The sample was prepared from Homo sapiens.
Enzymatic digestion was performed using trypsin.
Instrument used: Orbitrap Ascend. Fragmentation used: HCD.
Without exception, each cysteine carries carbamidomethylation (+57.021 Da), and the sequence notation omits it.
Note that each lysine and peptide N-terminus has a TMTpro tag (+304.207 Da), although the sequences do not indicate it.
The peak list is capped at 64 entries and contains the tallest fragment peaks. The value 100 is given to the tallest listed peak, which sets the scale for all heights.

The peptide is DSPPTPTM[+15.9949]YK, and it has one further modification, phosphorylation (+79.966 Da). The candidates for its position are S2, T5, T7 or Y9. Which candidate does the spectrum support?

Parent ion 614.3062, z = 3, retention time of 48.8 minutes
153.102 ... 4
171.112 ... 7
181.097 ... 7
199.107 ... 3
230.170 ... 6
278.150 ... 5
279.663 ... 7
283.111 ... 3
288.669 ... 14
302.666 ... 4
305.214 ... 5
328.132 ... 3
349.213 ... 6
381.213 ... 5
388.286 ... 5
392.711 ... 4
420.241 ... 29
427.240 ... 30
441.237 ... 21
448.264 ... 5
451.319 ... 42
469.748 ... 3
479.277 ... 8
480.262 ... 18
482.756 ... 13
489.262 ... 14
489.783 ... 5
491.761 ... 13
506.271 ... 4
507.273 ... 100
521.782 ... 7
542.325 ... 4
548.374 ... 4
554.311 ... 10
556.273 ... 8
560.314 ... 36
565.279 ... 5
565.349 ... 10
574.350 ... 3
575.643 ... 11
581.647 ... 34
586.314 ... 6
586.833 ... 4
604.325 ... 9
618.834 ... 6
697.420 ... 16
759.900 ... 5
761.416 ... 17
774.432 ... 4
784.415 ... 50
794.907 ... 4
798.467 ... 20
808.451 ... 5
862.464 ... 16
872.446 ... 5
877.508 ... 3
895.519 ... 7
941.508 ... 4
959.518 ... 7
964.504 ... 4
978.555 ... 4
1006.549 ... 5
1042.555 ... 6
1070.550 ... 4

For y5(2+) at 480.262, y4 at 862.464 and y5 at 959.518, T5 gives a match and placement on T7 gives none. The ion evidence from b2 at 507.273 and b3 at 604.325 matches a modified T5 and not a modification on S2. When tested against y5(2+) at 480.262, y3 at 761.416 and y4 at 862.464, the placement at T5 holds and the placement at Y9 does not. Modification site T5, peptide DSPPT[+79.9663]PTM[+15.9949]YK.

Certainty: 0.99
Peak labels: 171.112 PT-CO internal | 181.097 PT-H2O internal | 199.107 PT internal | 305.214 intact tag | 349.213 y3-CH4SO(2+) | 381.213 y3(2+) | 420.241 b1 | 448.264 y5-CH4SO(2+) | 451.319 y1 | 479.277 a2 | 480.262 y5(2+) | 489.262 b2-H2O | 507.273 b2 | 521.782 y6-H3PO4(2+) | 581.647 p-H3PO4(3+) | 586.314 b3-H2O | 604.325 b3 | 618.834 y8-H3PO4(2+) | 697.420 y3-CH4SO | 761.416 y3 | 784.415 b5-H3PO4 | 798.467 y4-CH4SO | 862.464 y4 | 895.519 y5-CH4SO | 941.508 y5-H2O | 959.518 y5 | 1042.555 y6-H3PO4